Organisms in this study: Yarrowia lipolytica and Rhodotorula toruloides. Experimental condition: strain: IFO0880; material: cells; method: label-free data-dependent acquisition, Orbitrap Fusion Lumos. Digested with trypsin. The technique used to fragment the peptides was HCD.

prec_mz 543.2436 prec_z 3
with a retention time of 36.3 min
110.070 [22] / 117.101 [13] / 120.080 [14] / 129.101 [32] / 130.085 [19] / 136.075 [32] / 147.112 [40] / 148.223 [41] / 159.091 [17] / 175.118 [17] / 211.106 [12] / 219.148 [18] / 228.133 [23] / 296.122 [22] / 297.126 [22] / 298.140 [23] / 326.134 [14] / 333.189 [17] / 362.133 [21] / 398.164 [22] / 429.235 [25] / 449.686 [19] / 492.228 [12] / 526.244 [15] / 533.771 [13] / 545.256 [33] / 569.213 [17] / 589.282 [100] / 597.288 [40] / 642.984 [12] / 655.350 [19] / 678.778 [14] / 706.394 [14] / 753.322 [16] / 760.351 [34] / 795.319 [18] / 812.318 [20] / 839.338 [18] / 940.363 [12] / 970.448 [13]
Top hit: VQAESQQMIPDTEK, carrying an aluminium ion in place of three protons (+23.958 Da) at an undetermined site
Reliability: 40%
Observed mass: 1626.709 Da
Marked peaks: 129.101 = y1-H2O | 130.085 = y1-NH3 | 147.112 = y1 | 211.106 = b2-NH3 | 228.133 = b2 | 492.228 = y4 | 545.256 = y9++ | 589.282 = y5 | 795.319 = b7